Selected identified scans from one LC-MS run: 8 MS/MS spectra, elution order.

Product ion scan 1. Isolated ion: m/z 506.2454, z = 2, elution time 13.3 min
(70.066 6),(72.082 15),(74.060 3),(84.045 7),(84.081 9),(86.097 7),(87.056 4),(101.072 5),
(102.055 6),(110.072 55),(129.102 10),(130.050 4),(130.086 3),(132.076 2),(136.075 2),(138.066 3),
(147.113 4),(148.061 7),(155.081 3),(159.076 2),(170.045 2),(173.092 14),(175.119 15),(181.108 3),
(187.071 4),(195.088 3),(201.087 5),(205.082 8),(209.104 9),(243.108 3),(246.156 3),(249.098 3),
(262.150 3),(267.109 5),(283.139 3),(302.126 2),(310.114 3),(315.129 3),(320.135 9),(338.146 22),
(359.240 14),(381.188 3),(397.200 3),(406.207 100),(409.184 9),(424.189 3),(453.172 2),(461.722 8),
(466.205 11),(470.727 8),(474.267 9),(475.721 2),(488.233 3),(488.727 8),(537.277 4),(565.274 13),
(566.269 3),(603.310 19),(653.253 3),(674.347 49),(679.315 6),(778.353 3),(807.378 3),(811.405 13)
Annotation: {"imm. E-H2O": 84.05, "imm. L/I": 86.10, "imm. E": 102.06, "imm. H": 110.07, "a(2)": 173.09, "y(1)": 175.12, "int. HA-CO": 181.11, "b(2)": 201.09, "int. HA": 209.10, "y(2)": 246.16, "int. EH-H2O": 249.10, "int. EH": 267.11, "b(3)-H2O": 320.14, "b(3)": 338.15, "y(3)": 359.24, "a(4)": 381.19, "y(7)-H2O++": 397.20, "y(7)++": 406.21, "b(4)": 409.18, "int. HAED": 453.17, "y(8)-H2O++": 461.72, "y(8)++": 470.73, "y(4)": 474.27, "y(5)": 603.31, "b(6)": 653.25, "y(6)": 674.35, "y(7)": 811.41}
Assignment: AEHAEDLAR - near certain

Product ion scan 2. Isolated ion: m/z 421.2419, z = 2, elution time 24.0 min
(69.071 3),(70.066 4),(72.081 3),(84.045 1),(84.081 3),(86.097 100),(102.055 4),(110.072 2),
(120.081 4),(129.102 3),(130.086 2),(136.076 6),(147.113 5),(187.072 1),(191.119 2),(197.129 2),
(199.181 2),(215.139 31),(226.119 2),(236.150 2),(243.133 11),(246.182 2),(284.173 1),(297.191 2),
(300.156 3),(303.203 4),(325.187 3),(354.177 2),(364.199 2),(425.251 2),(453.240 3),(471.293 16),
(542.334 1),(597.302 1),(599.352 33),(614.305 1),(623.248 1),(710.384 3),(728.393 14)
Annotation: {"imm. P": 70.07, "imm. V": 72.08, "imm. E-H2O": 84.05, "imm. K-NH3": 84.08, "imm. L/I": 86.10, "imm. E": 102.06, "y(1)-H2O": 129.10, "y(1)-NH3": 130.09, "y(1)": 147.11, "int. EG": 187.07, "a(2)": 215.14, "int. GAP": 226.12, "y(5)++": 236.15, "b(2)": 243.13, "y(2)": 246.18, "b(3)": 300.16, "y(3)": 303.20, "int. PAGV": 325.19, "y(5)": 471.29, "y(6)": 542.33, "y(7)": 599.35, "y(8)-H2O": 710.38, "y(8)": 728.39}
Assignment: IEGAPAGVK - near certain

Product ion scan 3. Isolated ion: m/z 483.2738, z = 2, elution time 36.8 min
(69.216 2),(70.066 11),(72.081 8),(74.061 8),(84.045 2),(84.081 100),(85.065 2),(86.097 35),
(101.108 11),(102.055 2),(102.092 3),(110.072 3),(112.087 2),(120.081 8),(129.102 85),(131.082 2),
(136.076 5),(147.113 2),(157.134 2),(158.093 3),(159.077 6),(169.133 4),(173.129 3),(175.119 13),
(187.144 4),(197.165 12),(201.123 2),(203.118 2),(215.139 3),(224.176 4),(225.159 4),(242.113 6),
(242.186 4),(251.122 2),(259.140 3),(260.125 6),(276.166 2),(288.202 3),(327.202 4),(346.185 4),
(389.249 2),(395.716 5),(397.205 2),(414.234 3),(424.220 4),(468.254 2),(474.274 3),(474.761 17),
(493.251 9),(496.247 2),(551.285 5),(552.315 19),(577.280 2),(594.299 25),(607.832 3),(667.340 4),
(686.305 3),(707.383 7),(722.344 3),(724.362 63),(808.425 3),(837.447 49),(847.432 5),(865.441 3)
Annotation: {"imm. T": 74.06, "imm. K-NH3": 84.08, "imm. L/I": 86.10, "a(1)": 101.11, "imm. R-NH3": 112.09, "imm. Y": 136.08, "y(1)-NH3": 158.09, "y(1)": 175.12, "b(2)-H2O": 224.18, "b(2)-NH3": 225.16, "b(2)": 242.19, "y(2)-NH3": 259.14, "y(2)": 276.17, "y(3)": 389.25, "b(4)-NH3": 397.21, "b(4)": 414.23, "precursor-NH3++": 474.76, "y(4)": 552.32, "y(5)": 667.34, "y(6)": 724.36, "y(7)": 837.45}
Assignment: KLGDYLTR - near certain
Likely interfering peptide: TGTITFGNR, charge 2, m/z 483.75; its peaks: b(2) 159.08, b(3) 260.13, y(3) 346.19, y(4) 493.25, y(5) 594.30, y(6) 707.38, y(7) 808.43

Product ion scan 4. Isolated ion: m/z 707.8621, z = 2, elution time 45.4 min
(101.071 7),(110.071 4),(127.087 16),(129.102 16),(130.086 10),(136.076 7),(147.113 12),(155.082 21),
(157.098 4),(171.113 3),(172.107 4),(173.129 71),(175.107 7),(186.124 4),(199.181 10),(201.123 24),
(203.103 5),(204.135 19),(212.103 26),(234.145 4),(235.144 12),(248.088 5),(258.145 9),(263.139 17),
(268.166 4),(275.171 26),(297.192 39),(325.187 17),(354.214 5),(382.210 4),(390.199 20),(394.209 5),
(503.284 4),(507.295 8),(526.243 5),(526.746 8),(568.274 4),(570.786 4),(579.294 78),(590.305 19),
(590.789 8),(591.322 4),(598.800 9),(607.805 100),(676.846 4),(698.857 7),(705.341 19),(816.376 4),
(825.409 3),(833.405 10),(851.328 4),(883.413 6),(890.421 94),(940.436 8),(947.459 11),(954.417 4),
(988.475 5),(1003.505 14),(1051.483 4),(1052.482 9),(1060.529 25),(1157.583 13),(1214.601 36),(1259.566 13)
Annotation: {"imm. Q": 101.07, "int. GP-CO": 127.09, "y(1)-H2O": 129.10, "y(1)-NH3": 130.09, "y(1)": 147.11, "int. GP": 155.08, "int. VG": 157.10, "int. GL": 171.11, "a(2)": 173.13, "y(2)-H2O": 186.12, "b(2)": 201.12, "y(2)": 204.14, "int. GPG": 212.10, "b(3)": 258.15, "int. PGL": 268.17, "y(3)": 275.17, "int. GPGL": 325.19, "y(4)": 390.20, "b(5)-H2O": 394.21, "y(5)": 503.28, "b(6)-H2O": 507.30, "int. PGLGQD": 568.27, "y(12)-NH3++": 570.79, "y(12)++": 579.29, "y(13)-H2O++": 598.80, "y(13)++": 607.81, "precursor-H2O++": 698.86, "y(7)": 705.34, "y(8)-NH3": 816.38, "b(9)": 825.41, "y(8)": 833.41, "y(9)": 890.42, "y(10)": 1003.51, "y(11)": 1060.53, "y(12)": 1157.58, "y(13)": 1214.60}
Assignment: TVGPGLGQDSIDAGK - near certain

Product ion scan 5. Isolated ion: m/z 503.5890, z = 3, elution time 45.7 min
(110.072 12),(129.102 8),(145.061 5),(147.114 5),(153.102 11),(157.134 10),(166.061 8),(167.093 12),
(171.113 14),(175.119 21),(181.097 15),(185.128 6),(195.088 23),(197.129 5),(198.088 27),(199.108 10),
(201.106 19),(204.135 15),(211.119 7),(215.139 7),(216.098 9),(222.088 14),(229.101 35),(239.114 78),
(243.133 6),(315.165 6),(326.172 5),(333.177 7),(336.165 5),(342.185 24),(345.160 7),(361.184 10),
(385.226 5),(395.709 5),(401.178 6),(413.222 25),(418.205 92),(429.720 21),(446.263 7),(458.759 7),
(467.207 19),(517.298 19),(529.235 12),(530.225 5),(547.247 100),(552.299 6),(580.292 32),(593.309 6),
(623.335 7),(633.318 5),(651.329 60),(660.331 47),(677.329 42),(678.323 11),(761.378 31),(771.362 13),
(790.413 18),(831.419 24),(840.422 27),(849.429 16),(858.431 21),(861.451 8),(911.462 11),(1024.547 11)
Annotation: {"imm. H": 110.07, "int. IA-CO": 157.13, "int. PT-CO": 171.11, "y(1)": 175.12, "y(3)++": 181.10, "int. IA": 185.13, "int. TL-H2O": 197.13, "int. PT": 199.11, "int. PM-CO": 201.11, "a(2)": 211.12, "int. TL": 215.14, "int. PM": 229.10, "b(2)": 239.11, "int. LE": 243.13, "b(3)": 336.17, "int. PMI": 342.19, "y(3)": 361.18, "y(4)-NH3": 401.18, "int. PMIA": 413.22, "y(4)": 418.21, "y(8)++": 429.72, "b(4)": 467.21, "y(5)-H2O": 529.24, "y(5)-NH3": 530.23, "y(5)": 547.25, "a(5)": 552.30, "b(5)": 580.29, "a(6)": 623.34, "b(6)-H2O": 633.32, "b(6)": 651.33, "y(6)": 660.33, "y(7)": 761.38, "b(8)-H2O": 831.42, "y(8)-H2O": 840.42, "b(8)": 849.43, "y(8)": 858.43, "y(9)-H2O": 911.46, "y(10)-H2O": 1024.55}
Assignment: THPMIAPTLEGGER - near certain
Likely interfering peptide: GSALC(+57.02)ALEGK, charge 2, m/z 503.25; its peaks: b(2) 145.06, y(1) 147.11, y(2) 204.14, b(3) 216.10, y(3) 333.18, y(4) 446.26, y(5) 517.30, y(6) 677.33, y(7) 790.41, y(8) 861.45

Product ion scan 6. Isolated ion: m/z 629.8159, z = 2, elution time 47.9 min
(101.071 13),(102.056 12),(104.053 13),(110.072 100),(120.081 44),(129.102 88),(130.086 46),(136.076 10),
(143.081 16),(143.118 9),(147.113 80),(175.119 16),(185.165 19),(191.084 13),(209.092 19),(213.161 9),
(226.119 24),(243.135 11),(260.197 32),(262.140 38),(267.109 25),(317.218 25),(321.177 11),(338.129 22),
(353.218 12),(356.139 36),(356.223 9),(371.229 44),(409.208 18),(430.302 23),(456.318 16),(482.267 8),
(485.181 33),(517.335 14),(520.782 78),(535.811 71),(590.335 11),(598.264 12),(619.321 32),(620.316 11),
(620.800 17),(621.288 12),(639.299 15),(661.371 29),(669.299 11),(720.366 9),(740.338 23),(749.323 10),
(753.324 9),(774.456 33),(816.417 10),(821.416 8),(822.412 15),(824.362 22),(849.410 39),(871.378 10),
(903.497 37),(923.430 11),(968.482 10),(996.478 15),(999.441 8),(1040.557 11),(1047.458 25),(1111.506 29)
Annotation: {"imm. Q": 101.07, "imm. E": 102.06, "imm. M": 104.05, "imm. H": 110.07, "y(1)-H2O": 129.10, "y(1)-NH3": 130.09, "int. AA": 143.08, "y(1)": 147.11, "a(2)": 191.08, "int. EI": 243.14, "y(2)": 260.20, "int. HE": 267.11, "b(3)-H2O": 338.13, "b(3)": 356.14, "y(3)-NH3": 371.23, "b(4)": 485.18, "y(9)++": 520.78, "y(5)": 590.34, "b(5)": 598.26, "y(6)": 661.37, "b(6)": 669.30, "b(7)": 740.34, "y(7)": 774.46, "b(8)": 871.38, "y(8)": 903.50, "b(9)": 999.44, "y(9)": 1040.56}
Assignment: SMHEIAAMQLK - near certain

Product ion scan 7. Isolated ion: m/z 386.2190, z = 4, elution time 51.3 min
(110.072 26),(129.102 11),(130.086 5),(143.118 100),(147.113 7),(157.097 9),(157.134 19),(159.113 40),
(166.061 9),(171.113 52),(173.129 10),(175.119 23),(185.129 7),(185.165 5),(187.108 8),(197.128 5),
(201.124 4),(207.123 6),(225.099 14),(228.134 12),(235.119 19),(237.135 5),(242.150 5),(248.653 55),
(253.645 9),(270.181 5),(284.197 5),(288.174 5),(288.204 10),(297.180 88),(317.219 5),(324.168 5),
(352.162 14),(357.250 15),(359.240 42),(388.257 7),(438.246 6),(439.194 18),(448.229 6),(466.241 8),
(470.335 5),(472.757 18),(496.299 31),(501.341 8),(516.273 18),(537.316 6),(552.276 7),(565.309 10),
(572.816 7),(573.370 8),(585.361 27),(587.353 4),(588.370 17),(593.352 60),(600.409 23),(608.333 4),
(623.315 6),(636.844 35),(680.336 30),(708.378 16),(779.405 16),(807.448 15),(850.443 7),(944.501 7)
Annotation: {"imm. H": 110.07, "int. VG-CO": 129.10, "a(2)": 143.12, "int. VG": 157.10, "int. AL-CO": 157.13, "b(2)": 171.11, "int. LS-CO": 173.13, "y(1)": 175.12, "int. AL": 185.13, "int. LS": 201.12, "int. PH-CO": 207.12, "int. SH": 225.10, "int. AVG": 228.13, "int. PH": 235.12, "int. HV": 237.14, "int. GAL": 242.15, "y(4)++": 248.65, "b(3)": 270.18, "y(2)": 288.20, "y(5)++": 297.18, "int. SHV": 324.17, "int. HVD": 352.16, "y(3)": 359.24, "int. SHVD": 439.19, "y(8)++": 472.76, "y(4)": 496.30, "y(9)++": 516.27, "y(10)++": 572.82, "y(5)": 593.35, "y(11)++": 608.33, "y(12)++": 636.84, "y(6)": 708.38, "y(7)": 807.45, "y(8)": 944.50}
Assignment: VAVGALSHVDPHALR - near certain

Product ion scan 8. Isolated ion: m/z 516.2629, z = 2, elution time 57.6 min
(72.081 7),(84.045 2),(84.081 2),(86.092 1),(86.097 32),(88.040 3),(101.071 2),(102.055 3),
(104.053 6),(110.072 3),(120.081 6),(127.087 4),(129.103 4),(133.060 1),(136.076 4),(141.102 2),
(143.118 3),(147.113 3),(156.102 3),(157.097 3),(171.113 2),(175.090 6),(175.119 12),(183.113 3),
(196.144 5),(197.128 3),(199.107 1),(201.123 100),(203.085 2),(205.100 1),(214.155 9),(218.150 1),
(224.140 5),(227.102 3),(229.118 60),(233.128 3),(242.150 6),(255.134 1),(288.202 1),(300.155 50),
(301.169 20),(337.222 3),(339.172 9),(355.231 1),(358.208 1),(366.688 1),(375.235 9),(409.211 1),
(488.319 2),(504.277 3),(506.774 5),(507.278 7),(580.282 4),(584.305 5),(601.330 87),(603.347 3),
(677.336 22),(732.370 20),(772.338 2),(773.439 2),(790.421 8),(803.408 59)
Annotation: {"imm. E-H2O": 84.05, "imm. L/I": 86.10, "a(1)": 88.04, "imm. E": 102.06, "imm. M": 104.05, "int. AM-CO": 175.09, "y(1)": 175.12, "int. PE-CO": 199.11, "a(2)": 201.12, "int. AM": 203.09, "int. PE": 227.10, "b(2)": 229.12, "y(2)": 288.20, "b(3)": 300.16, "y(5)++": 301.17, "y(3)-NH3": 358.21, "y(6)++": 366.69, "y(3)": 375.24, "y(4)": 504.28, "y(5)-NH3": 584.31, "y(5)": 601.33, "y(6)": 732.37, "y(7)": 803.41}
Assignment: DIAMPESLR - near certain

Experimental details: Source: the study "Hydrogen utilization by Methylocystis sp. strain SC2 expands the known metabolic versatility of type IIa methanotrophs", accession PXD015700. The analysed material came from Methylocystis hydrogenophila. The study tests whether the type IIa methanotroph Methylocystis sp. strain SC2 can use hydrogen together with methane to raise biomass and protein yield. Cultures were grown at different CH4/O2 ratios with or without added H2, and their proteomes were compared by label-free proteomics. Experimental condition: strain: SC2; material: cells. Protease: trypsin. The data come from Q Exactive.